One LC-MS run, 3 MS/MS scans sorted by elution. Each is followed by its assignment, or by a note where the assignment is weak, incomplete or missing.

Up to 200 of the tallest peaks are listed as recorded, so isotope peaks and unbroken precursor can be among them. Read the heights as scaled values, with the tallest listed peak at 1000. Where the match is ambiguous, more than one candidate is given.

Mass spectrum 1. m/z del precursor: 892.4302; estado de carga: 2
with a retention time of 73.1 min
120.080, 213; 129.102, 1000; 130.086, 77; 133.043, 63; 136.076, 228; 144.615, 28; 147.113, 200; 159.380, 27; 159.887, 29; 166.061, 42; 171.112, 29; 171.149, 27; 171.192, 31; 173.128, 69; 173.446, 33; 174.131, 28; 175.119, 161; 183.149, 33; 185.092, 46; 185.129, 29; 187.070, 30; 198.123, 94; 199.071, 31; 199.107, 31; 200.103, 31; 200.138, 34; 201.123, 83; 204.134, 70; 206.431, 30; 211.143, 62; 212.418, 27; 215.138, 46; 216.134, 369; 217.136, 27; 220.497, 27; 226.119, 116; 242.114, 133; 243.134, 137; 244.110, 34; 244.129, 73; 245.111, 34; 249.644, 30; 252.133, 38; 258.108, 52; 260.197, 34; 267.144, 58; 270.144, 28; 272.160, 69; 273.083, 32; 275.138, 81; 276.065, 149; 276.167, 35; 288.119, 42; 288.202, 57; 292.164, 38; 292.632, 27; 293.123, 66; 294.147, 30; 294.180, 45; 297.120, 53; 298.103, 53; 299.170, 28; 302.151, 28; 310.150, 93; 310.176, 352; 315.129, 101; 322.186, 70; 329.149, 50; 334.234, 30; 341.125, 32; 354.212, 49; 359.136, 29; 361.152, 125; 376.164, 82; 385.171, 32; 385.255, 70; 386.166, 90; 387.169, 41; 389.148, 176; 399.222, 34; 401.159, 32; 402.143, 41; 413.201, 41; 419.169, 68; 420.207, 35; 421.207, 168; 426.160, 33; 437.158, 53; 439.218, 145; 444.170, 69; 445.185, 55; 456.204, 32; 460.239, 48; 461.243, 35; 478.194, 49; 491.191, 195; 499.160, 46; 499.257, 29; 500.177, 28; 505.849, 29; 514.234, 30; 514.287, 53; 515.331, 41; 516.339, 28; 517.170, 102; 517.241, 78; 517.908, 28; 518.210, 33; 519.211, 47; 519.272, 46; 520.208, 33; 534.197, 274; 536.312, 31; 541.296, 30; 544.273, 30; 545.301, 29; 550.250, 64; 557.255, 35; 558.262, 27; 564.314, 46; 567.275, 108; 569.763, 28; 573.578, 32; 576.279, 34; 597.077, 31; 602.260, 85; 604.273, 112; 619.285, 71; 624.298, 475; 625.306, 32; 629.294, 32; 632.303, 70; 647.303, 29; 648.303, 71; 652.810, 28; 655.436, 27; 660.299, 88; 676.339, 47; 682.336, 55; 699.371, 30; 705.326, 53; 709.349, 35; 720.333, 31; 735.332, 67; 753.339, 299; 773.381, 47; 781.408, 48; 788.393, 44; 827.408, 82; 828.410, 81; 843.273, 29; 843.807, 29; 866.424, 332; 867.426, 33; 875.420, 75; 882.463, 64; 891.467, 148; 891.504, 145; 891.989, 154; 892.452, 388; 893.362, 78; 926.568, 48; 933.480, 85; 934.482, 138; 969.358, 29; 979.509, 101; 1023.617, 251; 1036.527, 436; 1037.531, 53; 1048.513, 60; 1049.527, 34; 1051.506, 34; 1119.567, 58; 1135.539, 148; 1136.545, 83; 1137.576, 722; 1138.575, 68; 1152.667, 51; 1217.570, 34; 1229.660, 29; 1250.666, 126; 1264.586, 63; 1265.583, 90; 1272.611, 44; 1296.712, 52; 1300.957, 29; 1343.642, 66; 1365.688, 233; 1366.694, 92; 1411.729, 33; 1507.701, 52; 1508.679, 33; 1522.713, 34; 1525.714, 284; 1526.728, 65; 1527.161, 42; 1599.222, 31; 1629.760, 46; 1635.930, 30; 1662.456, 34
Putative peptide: (carb)-SKC(cam)DITGLLEGQEYK (confidence 99%)
Cleavages seen: 14 of 14; Protein match: Titin (TTN, Q8WZ42); Species: Homo sapiens; Stretches of unproven order: none
Ions assigned:
129.102 → y1-H2O
1137.576 → y10
624.298 → y5
1036.527 → y9
310.176 → y2
866.424 → y7
753.339 → y6
1525.714 → y13
534.197 → b4
1365.688 → y12
136.076 → imm. Y
147.113 → y1
389.148 → int C(cam)DI
421.207 → y3-H2O
276.065 → int C(cam)D
439.218 → y3
243.134 → int LE
242.114 → b2-NH3
1250.666 → y11
567.275 → y4
517.170 → b4-NH3
315.129 → int EGQ
979.509 → y8
1366.694 → y12 M+1
827.408 → y14²⁺
517.241 → int KC(cam)DI
130.086 → y1-NH3
444.170 → int EGQE
272.160 → int ITG
419.169 → b3
1138.575 → y10 M+1
735.332 → y6-H2O
1526.728 → y13 M+1
550.250 → y4-NH3
133.043 → imm. C(cam)
1119.567 → y10-H2O
1037.531 → y9 M+1
297.120 → int EGQ-H2O
258.108 → int QE
1507.701 → y13-H2O
478.194 → int GQEY
215.138 → int IT
402.143 → b3-NH3
292.164 → y2-H2O
1217.570 → b11
867.426 → y7 M+1
1508.679 → y13-NH3
401.159 → b3-H2O
625.306 → y5 M+1
187.070 → int EG
171.112 → int GL

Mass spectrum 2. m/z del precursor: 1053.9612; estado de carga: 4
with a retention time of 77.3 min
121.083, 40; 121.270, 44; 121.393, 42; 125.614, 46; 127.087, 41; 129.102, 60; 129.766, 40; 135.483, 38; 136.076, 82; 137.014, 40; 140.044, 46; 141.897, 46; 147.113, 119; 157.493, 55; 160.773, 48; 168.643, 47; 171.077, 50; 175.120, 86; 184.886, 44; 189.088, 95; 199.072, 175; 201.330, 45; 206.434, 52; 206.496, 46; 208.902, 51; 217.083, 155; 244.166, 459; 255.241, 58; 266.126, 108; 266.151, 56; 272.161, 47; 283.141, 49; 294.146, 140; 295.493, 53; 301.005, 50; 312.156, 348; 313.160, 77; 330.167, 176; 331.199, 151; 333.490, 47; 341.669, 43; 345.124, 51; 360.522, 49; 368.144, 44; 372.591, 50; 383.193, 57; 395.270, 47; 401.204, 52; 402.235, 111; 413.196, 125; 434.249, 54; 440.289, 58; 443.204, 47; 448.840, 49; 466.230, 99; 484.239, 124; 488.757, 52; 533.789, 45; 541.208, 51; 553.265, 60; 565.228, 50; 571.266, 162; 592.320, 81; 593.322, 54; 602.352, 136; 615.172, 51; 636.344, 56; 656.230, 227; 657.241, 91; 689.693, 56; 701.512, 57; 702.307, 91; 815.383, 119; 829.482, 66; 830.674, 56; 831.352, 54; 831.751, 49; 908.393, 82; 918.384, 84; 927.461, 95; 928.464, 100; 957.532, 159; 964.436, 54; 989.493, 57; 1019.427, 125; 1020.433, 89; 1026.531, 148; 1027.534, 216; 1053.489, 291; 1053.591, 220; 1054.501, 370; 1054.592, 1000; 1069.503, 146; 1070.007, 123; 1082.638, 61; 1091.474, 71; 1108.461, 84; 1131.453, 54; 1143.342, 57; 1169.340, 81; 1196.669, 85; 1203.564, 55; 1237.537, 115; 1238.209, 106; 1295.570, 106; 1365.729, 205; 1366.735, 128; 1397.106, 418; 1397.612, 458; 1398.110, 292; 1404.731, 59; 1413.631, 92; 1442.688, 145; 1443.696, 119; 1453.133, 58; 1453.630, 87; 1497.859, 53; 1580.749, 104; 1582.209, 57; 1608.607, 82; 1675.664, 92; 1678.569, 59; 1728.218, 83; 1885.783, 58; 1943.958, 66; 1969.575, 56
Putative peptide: ESLATSEMSAFHQPGPC(cam)EDPSC(cam)LTHGDYYDNLSLASPK picked at isotope +1 (confidence 75%); ESLATSEMSAFHQ(deam)PGPC(cam)EDPSC(cam)LTHGDYYDNLSLASPK (confidence 10%)
Protein match: LIM domain-containing protein 1 (LIMD1, Q9UGP4); Species: Homo sapiens
Ions assigned, assuming the first:
244.166 → y2
1397.612 → y25²⁺ M+1
1397.106 → y25²⁺
312.156 → b3-H2O
1398.110 → y25²⁺ M+2
330.167 → b3
199.072 → b2-H2O
217.083 → b2
331.199 → y3
1069.503 → y19²⁺
1442.688 → y13
602.352 → y6
413.196 → int FHQ
484.239 → b5-H2O
1070.007 → y19²⁺ M+1
147.113 → y1
1443.696 → y13 M+1
1237.537 → y33³⁺
402.235 → y4
189.088 → a2
918.384 → b9-H2O
136.076 → imm. Y
313.160 → b3-H2O M+1
829.482 → y8
129.102 → y1-H2O
383.193 → b4-H2O
831.352 → b8-H2O
401.204 → b4
345.124 → int PSC(cam)
541.208 → int PGPC(cam)E
283.141 → int QPG
272.161 → int SLA
443.204 → int SAFH

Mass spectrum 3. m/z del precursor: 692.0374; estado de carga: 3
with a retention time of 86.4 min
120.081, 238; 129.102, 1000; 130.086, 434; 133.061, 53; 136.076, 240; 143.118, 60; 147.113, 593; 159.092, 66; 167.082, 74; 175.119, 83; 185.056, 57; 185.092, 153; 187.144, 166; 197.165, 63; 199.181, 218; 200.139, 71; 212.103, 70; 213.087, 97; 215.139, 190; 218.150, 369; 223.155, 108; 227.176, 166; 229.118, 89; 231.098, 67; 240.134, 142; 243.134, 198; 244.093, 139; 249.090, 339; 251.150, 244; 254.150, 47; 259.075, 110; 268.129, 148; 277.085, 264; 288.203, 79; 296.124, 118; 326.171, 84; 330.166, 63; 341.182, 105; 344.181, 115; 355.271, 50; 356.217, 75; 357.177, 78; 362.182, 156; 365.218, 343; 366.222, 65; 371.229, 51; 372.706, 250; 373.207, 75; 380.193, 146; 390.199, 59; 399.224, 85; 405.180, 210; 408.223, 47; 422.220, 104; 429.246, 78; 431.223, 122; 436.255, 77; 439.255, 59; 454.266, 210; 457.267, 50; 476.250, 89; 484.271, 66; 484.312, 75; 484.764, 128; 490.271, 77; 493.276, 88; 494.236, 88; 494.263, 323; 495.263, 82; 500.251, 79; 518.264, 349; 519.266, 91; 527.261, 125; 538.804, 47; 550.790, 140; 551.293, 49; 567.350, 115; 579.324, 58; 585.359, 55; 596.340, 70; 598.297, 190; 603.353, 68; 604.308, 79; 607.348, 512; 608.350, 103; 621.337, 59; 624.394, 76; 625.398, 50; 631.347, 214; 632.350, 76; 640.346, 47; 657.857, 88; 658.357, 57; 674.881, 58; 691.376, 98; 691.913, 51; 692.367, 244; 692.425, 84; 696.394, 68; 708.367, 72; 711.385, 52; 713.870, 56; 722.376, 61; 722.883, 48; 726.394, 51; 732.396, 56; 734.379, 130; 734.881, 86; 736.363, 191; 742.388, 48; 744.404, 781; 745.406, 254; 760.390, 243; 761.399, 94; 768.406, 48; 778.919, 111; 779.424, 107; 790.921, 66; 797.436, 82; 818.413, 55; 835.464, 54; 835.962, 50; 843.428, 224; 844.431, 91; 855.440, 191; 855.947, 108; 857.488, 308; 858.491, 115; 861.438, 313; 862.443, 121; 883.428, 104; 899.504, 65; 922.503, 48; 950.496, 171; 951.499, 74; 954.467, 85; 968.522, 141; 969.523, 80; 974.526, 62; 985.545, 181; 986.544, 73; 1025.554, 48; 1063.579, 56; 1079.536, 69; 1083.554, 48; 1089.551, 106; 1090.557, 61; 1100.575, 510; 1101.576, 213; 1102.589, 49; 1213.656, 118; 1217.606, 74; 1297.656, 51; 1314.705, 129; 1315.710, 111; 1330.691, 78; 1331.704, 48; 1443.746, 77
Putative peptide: M(ox)EKLLETIDQLHLEFAK (confidence 99%)
Cleavages seen: 15 of 16; Protein match: Alpha-actinin-2 (ACTN2, P35609); Species: Homo sapiens; Stretches of unproven order: M1-E2
Ions assigned:
129.102 → y1-H2O
744.404 → y6
147.113 → y1
607.348 → y5
1100.575 → y9
130.086 → y1-NH3
218.150 → y2
518.264 → b4
365.218 → y3
249.090 → a2
494.263 → y4
861.438 → b7
857.488 → y7
277.085 → b2
745.406 → y6 M+1
372.706 → y6²⁺
251.150 → int LH
760.390 → b6
120.081 → imm. F
843.428 → b7-H2O
199.181 → int LL-CO
631.347 → b5
1101.576 → y9 M+1
454.266 → b4-CH4SO
405.180 → b3
243.134 → int LE
855.440 → b14²⁺
215.139 → int TI
985.545 → y8
187.144 → int TI-CO
227.176 → int LL
362.182 → int HLE-H2O
380.193 → int HLE
968.522 → y8-NH3
550.790 → y9²⁺
244.093 → int DQ
734.379 → b12²⁺
1314.705 → y11
484.764 → y8-NH3²⁺
527.261 → int HLEF
431.223 → b7²⁺
862.443 → b7 M+1
1213.656 → y10
344.181 → int LET
567.350 → b5-CH4SO
858.491 → y7 M+1
778.919 → y13²⁺
1315.710 → y11 M+1
259.075 → b2-H2O
855.947 → b14²⁺ M+1
223.155 → int LH-CO
779.424 → y13²⁺ M+1
1089.551 → b9
341.182 → b3-CH4SO
422.220 → b7-H2O²⁺
608.350 → y5 M+1
213.087 → b2-CH4SO
761.399 → b6 M+1
844.431 → b7-H2O M+1
519.266 → b4 M+1
229.118 → int ID
476.250 → y4-H2O
494.236 → int DQLH
493.276 → y8²⁺
657.857 → y11²⁺
734.881 → b12²⁺ M+1
326.171 → int LET-H2O
495.263 → y4 M+1
797.436 → b7-CH4SO
969.523 → y8-NH3 M+1
500.251 → b4-H2O
429.246 → y7²⁺
1330.691 → b11
357.177 → int IDQ
1443.746 → y12
490.271 → a4
632.350 → b5 M+1
356.217 → int LLE
373.207 → y6²⁺ M+1
484.312 → int EKLL
1217.606 → b10
986.544 → y8 M+1
200.139 → y2-H2O
603.353 → a5
696.394 → b6-CH4SO
231.098 → int ET
790.921 → b13²⁺
484.271 → y8-H2O²⁺
899.504 → y15²⁺
366.222 → y3 M+1
330.166 → int TID
974.526 → b8
722.376 → y12²⁺
1090.557 → b9 M+1
390.199 → int LEF
658.357 → y11²⁺ M+1
713.870 → y12-NH3²⁺
732.396 → a6
835.464 → y14²⁺
726.394 → y6-H2O
371.229 → int EKL
457.267 → int LLET
835.962 → y14²⁺ M+1
355.271 → int KLL
551.293 → y9²⁺ M+1
1102.589 → y9 M+2
1083.554 → y9-NH3
722.883 → y12²⁺ M+1
1331.704 → b11 M+1
1025.554 → b9-CH4SO

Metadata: Taxon: Homo sapiens. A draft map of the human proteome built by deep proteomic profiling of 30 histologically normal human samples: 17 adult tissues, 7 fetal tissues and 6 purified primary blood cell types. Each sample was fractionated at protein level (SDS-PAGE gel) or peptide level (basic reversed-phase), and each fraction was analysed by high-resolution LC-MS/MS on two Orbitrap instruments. Experimental condition: clinical group: histologically normal; time: fetal; material: heart; extract: basic reversed-phase peptide fractionation; method: basic reversed-phase fractionation, LTQ Orbitrap Elite; fraction: 15. Cleavage enzyme: trypsin. Fragmented by HCD.